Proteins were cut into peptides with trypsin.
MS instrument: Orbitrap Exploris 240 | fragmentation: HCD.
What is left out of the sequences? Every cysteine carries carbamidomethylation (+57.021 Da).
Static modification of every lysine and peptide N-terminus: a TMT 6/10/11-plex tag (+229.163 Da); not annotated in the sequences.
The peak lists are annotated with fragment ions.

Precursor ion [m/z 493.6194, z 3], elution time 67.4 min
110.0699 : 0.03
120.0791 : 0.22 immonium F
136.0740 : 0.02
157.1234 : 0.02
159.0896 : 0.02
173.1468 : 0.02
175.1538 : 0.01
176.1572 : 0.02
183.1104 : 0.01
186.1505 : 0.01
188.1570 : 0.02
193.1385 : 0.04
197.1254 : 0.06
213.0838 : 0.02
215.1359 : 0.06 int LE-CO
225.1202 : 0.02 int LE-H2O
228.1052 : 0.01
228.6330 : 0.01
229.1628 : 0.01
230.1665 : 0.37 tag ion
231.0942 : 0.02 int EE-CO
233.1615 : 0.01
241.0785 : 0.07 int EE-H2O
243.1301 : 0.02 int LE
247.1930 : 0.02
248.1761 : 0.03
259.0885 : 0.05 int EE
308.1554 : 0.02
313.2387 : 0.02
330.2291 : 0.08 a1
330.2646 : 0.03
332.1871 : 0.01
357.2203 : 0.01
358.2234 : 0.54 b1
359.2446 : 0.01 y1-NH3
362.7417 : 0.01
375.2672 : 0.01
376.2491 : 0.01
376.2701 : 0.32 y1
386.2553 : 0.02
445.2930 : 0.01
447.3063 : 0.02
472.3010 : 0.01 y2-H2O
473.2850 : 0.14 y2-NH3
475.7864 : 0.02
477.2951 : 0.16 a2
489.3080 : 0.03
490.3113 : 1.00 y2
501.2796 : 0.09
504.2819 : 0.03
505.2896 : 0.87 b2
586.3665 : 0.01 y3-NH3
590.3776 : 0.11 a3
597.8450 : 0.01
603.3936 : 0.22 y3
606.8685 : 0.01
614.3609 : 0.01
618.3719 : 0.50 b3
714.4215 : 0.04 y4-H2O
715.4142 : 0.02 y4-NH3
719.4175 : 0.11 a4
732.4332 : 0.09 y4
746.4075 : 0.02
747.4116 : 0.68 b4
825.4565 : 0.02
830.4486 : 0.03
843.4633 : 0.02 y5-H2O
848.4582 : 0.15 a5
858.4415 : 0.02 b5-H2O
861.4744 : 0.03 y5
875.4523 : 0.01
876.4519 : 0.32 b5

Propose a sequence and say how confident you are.
QFLEEINK
Reliability: near certain
Not ruled out: n/a